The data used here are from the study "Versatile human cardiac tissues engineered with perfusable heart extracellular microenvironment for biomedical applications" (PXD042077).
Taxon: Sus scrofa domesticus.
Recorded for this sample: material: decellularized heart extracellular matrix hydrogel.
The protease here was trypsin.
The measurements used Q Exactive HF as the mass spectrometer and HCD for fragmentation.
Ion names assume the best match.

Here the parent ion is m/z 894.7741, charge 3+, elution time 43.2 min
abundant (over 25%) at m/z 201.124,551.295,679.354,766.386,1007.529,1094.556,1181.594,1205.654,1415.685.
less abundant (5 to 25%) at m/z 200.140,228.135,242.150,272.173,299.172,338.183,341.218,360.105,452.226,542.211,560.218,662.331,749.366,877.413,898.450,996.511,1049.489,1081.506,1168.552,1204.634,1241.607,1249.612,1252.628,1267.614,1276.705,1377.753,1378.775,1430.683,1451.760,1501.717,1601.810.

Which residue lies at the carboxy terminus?
R (arginine).

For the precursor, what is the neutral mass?
2681.300 Da, i.e. (m/z − 1.00728) × 3.

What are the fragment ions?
{"338.183": "y2 +YR", "452.226": "y3 +N", "551.295": "y4 +V", "679.354": "y5 +Q", "766.386": "y6 +S", "1007.529": "y8 +LQ", "1094.556": "y9 +S", "1181.594": "y10 +S", "1252.628": "y11 +A", "1415.685": "y12 +Y", "1601.810": "y14 +SV", "1241.607": "y22²⁺", "201.124": "b2 +SL", "560.218": "b5 +EDD", "1168.552": "b11", "1267.614": "b12 +V", "1430.683": "b13 +Y", "1501.717": "b14 +A", "662.331": "y5-NH3", "749.366": "y6-NH3", "877.413": "y7-NH3", "996.511": "y18-H2O²⁺", "542.211": "b5-H2O", "1249.612": "b12-H2O", "200.140": "internal QV-CO", "228.135": "internal QV", "242.150": "internal LQ", "360.105": "internal EDD"}

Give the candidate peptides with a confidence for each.
SLEDDISLAHSVYASSLQSQVNYR
Match confidence: very strong

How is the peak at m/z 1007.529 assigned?
Assignment for m/z 1007.529: y8, i.e. the last 8 residues (LQSQVNYR), charge 1+.